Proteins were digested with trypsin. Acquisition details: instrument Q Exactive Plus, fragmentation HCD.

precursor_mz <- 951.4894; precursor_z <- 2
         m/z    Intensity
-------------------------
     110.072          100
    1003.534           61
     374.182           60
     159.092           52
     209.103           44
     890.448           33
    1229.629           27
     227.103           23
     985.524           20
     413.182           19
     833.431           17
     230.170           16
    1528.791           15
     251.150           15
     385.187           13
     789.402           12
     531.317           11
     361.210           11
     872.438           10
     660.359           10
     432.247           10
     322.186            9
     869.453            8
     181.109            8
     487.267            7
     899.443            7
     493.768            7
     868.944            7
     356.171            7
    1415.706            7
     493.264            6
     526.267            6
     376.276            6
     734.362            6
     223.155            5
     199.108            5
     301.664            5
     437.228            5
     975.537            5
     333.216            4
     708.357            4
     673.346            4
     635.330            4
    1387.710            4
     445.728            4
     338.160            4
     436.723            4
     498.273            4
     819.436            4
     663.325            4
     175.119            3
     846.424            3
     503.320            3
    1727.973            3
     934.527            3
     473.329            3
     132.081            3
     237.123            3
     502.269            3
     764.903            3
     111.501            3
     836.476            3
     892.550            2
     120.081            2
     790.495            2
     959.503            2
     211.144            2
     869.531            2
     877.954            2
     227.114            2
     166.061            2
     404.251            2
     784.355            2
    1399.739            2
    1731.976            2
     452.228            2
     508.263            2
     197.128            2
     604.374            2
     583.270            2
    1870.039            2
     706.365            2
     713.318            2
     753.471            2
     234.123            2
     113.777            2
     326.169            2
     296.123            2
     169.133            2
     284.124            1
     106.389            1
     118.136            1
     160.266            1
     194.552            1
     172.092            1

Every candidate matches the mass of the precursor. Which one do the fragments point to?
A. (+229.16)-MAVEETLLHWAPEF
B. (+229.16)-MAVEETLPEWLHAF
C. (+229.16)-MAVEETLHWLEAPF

Select B ((+229.16)-MAVEETLPEWLHAF). Ion types: b and y; matched: 9 for A, 17 for B and 9 for C.

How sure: 99%
Peak labels:
imm(H) 110.072
imm(F) 120.081
imm(W) 159.092
internal-HA-CO 181.109
internal-PE-CO 199.108
internal-HA 209.103
internal-LP 211.144
internal-LH-CO 223.155
internal-PE 227.103
whole tag 230.170
y2+ 237.123
internal-LH 251.150
internal-LHA 322.186
a1+ 333.216
y3-H2O+ 356.171
b1+ 361.210
y3+ 374.182
a2+ 404.251
internal-PEW 413.182
b2+ 432.247
internal-WLH 437.228
y4+ 487.267
a3+ 503.320
internal-WLHA 508.263
internal-LPEW 526.267
b3+ 531.317
b4+ 660.359
internal-PEWLH 663.325
y5+ 673.346
internal-PEWLHA 734.362
b5+ 789.402
b12++ 833.431
b13++ 868.944
b13++ isotope 869.453
b6-H2O+ 872.438
b6+ 890.448
y7+ 899.443
a7+ 975.537
b7-H2O+ 985.524
b7+ 1003.534
b9+ 1229.629
a10+ 1387.710
b10+ 1415.706
b11+ 1528.791